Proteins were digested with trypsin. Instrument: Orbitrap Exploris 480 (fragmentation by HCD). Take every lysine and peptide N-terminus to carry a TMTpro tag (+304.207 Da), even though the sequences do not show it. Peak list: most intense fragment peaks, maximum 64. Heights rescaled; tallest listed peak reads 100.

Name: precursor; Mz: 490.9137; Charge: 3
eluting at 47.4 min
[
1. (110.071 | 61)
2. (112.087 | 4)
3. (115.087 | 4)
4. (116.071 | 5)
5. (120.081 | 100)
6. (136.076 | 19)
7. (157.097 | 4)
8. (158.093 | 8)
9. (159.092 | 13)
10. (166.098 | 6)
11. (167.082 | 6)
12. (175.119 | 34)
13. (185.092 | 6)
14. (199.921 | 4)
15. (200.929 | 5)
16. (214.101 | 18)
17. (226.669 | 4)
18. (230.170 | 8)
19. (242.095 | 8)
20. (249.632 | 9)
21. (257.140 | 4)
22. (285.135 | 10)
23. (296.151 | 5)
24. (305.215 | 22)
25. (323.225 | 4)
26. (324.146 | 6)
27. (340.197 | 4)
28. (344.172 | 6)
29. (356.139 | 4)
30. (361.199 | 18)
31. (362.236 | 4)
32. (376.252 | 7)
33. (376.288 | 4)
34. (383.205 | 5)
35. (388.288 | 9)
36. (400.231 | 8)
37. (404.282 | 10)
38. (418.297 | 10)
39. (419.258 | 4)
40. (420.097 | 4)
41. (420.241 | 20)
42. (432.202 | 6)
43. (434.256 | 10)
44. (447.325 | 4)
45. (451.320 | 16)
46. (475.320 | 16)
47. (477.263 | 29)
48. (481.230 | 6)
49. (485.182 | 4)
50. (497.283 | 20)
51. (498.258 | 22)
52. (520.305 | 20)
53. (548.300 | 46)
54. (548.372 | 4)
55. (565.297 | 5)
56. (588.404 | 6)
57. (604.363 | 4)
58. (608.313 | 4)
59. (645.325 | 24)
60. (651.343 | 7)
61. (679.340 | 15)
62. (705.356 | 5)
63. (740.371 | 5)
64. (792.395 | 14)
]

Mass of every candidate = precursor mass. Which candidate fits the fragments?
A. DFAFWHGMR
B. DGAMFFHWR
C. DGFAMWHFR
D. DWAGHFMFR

Selected: B, DGAMFFHWR.

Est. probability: 0.99
Fragment annotation: 120.081 (immonium F), 110.071 (immonium H), 548.300 (b3), 175.119 (y1), 477.263 (b2), 645.325 (y4), 305.215 (tag ion), 498.258 (y3), 520.305 (a3), 420.241 (b1), 361.199 (y2), 679.340 (b4), 792.395 (y5), 159.092 (immonium W), 285.135 (int. FH), 249.632 (y3^2+), 158.093 (y1-NH3), 651.343 (a4), 344.172 (y2-NH3), 432.202 (int. FFH), 481.230 (y3-NH3), 324.146 (int. HW), 296.151 (int. HW-CO), 112.087 (immonium R-NH3), 257.140 (int. FH-CO)